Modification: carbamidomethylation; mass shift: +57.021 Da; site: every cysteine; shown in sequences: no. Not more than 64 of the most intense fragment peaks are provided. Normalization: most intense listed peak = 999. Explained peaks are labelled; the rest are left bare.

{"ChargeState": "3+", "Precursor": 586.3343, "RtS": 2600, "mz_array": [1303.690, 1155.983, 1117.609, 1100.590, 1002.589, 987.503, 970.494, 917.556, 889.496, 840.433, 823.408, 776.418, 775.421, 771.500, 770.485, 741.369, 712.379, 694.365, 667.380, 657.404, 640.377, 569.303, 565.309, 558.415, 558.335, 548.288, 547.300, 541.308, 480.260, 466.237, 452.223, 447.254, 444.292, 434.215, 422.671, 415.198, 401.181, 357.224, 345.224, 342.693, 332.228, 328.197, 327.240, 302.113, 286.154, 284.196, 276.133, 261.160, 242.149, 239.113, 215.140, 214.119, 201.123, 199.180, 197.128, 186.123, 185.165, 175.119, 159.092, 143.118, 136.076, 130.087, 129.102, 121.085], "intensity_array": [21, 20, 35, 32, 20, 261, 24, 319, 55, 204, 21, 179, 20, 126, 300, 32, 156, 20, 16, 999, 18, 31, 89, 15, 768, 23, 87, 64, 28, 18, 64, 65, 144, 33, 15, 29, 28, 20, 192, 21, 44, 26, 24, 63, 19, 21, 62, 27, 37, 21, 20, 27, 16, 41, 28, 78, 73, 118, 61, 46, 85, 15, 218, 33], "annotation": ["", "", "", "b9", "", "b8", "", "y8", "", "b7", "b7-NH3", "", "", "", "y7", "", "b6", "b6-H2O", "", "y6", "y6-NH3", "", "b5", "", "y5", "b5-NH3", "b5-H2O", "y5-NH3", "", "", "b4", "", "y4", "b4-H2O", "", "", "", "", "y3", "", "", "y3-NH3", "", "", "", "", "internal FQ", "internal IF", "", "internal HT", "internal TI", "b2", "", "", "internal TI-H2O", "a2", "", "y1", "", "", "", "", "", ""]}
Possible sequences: {"VNHTIFQFLVNVGIR": "99%"}
Theoretical neutral mass: 1755.9784 Da
Explained intensity: 72%
Bond coverage: 11 of 14
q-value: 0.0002
Stretches of unproven order: V1-N2, H3-T4, G13-I14

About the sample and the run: Conditions of this sample: organism: Helicobacter pylori. Digest: trypsin.